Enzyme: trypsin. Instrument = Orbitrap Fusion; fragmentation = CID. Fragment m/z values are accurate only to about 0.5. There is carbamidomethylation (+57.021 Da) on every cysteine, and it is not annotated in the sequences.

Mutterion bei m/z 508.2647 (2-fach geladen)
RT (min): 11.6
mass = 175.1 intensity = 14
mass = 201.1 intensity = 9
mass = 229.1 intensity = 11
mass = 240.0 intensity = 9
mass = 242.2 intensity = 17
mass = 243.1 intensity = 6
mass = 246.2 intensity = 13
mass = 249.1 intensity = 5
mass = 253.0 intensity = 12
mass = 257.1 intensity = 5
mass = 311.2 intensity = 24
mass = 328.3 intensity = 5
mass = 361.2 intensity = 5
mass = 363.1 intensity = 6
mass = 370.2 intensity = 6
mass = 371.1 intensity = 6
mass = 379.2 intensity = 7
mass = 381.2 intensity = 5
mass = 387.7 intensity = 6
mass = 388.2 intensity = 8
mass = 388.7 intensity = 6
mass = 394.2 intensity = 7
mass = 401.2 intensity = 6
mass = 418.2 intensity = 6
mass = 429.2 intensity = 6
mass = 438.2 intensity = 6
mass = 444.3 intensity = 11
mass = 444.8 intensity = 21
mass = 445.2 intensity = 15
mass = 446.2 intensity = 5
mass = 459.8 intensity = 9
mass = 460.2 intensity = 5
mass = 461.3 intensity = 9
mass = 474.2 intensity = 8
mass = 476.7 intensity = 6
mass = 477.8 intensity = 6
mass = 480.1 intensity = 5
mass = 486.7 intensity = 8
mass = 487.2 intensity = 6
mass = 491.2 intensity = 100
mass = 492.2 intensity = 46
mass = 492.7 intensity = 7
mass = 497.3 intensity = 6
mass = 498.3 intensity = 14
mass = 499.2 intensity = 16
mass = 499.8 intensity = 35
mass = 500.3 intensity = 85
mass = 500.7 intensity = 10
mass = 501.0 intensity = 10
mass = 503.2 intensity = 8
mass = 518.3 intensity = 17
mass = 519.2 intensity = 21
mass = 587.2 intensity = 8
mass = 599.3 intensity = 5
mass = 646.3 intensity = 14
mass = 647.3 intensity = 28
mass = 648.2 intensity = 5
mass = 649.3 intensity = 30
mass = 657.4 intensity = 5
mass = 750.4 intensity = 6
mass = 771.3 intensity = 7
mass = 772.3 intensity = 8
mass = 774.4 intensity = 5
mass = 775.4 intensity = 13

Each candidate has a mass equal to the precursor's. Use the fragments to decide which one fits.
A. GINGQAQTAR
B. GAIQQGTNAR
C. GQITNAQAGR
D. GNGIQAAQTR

B
Count the b and y ions that match: 3 for A, 12 for B, 2 for C and 4 for D.

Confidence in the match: 99%
Fragment assignments:
m/z 242.2: b_3
m/z 518.3: y_5
m/z 499.2: p-H2O++
m/z 646.3: y_6
m/z 175.1: y_1
m/z 498.3: b_5
m/z 246.2: y_2
m/z 444.3: y_4-NH3 or y_8++
m/z 461.3: y_4
m/z 370.2: b_4
m/z 387.7: y_7++
m/z 774.4: y_7